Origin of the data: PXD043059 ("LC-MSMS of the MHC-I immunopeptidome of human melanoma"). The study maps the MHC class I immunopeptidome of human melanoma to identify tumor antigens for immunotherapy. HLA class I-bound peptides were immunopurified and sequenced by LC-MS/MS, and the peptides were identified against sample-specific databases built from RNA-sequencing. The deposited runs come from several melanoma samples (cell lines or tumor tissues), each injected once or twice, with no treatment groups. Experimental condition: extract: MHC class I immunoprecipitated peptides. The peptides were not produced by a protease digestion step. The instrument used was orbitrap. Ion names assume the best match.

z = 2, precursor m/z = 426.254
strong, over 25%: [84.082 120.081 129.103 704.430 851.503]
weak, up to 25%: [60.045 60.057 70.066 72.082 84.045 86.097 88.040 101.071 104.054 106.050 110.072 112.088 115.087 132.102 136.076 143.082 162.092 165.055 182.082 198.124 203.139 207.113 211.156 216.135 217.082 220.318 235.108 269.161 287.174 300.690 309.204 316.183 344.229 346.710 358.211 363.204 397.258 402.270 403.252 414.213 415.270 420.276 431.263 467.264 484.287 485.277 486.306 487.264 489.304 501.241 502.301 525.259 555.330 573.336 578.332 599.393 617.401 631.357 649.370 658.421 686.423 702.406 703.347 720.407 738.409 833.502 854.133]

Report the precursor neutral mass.
The neutral mass is 850.493 Da, from (m/z − 1.00728) × 2.

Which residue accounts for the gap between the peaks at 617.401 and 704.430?
The separation is 87.029, consistent with serine (S) at residue mass 87.032.

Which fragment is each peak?
60.045 is imm S, 84.082 is imm K-NH3, 86.097 is imm L/I, 115.087 is internal-AA-CO, 120.081 is imm F, 132.102 is y1, 143.082 is internal-AA, 198.124 is internal-SK-H2O, 203.139 is y2, 207.113 is a2, 216.135 is internal-SK, 235.108 is b2, 269.161 is internal-SKA-H2O, 287.174 is internal-SKA, 300.690 is y6-NH3++, 309.204 is y6++, 316.183 is b6-H2O++, 344.229 is internal-KSK, 358.211 is internal-SKAA, 363.204 is b3, 402.270 is y4, 415.270 is internal-KSKA, 431.263 is internal-SKSK, 489.304 is y5, 578.332 is b5, 599.393 is y6-H2O, 617.401 is y6, 631.357 is b6-H2O, 649.370 is b6, 686.423 is y7-H2O, 704.430 is y7, 720.407 is b7, 851.503 is precursor

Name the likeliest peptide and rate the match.
FSKSKAAL
Probability correct: 99%

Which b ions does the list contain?
b2, b3, b5, b6 and b7.

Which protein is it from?
CAP-Gly domain-containing linker protein 4 (CLIP4, Q8N3C7), residues 597 to 604.

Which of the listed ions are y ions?
y1, y2, y4, y5, y6 and y7.